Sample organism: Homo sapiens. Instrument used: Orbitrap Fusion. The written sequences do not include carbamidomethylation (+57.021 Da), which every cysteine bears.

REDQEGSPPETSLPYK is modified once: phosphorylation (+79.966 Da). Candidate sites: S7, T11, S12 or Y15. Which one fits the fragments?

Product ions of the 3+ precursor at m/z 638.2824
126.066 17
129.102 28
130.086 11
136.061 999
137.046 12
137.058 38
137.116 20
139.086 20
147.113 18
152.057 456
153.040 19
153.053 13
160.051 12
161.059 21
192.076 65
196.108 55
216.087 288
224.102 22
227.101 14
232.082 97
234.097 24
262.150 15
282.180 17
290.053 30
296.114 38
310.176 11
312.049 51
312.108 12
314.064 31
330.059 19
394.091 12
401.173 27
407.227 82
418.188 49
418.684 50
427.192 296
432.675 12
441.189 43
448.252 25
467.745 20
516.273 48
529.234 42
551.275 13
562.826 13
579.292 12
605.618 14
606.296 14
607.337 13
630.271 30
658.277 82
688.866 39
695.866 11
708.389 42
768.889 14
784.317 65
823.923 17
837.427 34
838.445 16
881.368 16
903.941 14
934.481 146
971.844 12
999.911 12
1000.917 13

REDQEGS(ph)PPETSLPYK, modified at S7. A modification at S7 accounts for y9++ at 516.273, y6 at 708.389 and y8 at 934.481, whereas one at T11 does not. When tested against y9++ at 516.273, y6 at 708.389 and y8 at 934.481, the placement at S7 holds and the placement at S12 does not. The evidence from y3 at 407.227, y9++ at 516.273 and y8 at 934.481 fits S7 and not Y15.

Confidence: 99%
Fragment matches:
m/z 129.102: y1-H2O
m/z 130.086: y1-NH3
m/z 147.113: y1
m/z 310.176: y2
m/z 401.173: b3
m/z 407.227: y3
m/z 441.189: b8-H3PO4++
m/z 467.745: y8++
m/z 516.273: y9++
m/z 529.234: b4
m/z 579.292: y11-H3PO4++
m/z 605.618: precursor-H3PO4+++
m/z 607.337: y5
m/z 658.277: b5
m/z 708.389: y6
m/z 784.317: b7-H3PO4
m/z 837.427: y7
m/z 881.368: b8-H3PO4
m/z 934.481: y8